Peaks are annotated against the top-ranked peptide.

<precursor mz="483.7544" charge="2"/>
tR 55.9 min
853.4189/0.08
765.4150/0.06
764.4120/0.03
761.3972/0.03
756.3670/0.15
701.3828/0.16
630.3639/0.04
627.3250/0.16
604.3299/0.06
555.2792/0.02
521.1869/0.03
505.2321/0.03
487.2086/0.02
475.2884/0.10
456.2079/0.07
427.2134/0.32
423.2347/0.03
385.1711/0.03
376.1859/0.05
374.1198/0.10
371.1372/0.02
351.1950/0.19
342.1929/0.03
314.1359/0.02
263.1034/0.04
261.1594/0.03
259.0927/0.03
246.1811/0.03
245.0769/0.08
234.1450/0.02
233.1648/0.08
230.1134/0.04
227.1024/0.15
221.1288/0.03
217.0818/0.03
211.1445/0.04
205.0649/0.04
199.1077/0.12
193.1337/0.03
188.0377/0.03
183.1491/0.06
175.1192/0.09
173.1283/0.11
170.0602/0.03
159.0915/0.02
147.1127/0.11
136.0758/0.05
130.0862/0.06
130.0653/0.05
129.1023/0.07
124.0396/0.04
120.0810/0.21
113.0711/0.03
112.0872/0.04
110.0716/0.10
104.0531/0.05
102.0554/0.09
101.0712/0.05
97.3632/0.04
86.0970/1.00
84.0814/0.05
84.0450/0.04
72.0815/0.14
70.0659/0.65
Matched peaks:
175.1192 y1 +R
423.2347 y3 +FT
627.3250 y5 +GF
756.3670 y6 +E
853.4189 y7 +P
427.2134 y7 2+
211.1445 b2 +LP
193.1337 b2-H2O
183.1491 a2
199.1077 int(PE-CO)
227.1024 int(PE)
70.0659 immonium P
84.0450 immonium E-H2O
86.0970 immonium L/I
102.0554 immonium E
112.0872 immonium R-NH3
120.0810 immonium F
Assignment: LPEGFFTR (99%)
Mods: none
Formula: C46H67N11O12
Precursor error: -2.9 ppm
Share of listed intensity explained: 56%
Cleavages seen: 5 of 7
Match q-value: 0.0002
Protein: Protein nucleotidyltransferase YdiU (ydiU, A1B9D0)
Position in protein: 11-18
Residues whose order the peaks leave open: G4-F5, F6-T7

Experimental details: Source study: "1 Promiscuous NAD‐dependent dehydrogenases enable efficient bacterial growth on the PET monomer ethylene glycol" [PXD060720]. Organism(s): Paracoccus denitrificans SD1. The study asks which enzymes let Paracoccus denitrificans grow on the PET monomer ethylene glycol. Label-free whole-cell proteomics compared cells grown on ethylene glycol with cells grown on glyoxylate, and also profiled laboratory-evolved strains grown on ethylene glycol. Proteins were proteolysed with trypsin. Spectra were acquired by HCD fragmentation; the instrument was Orbitrap Exploris 480.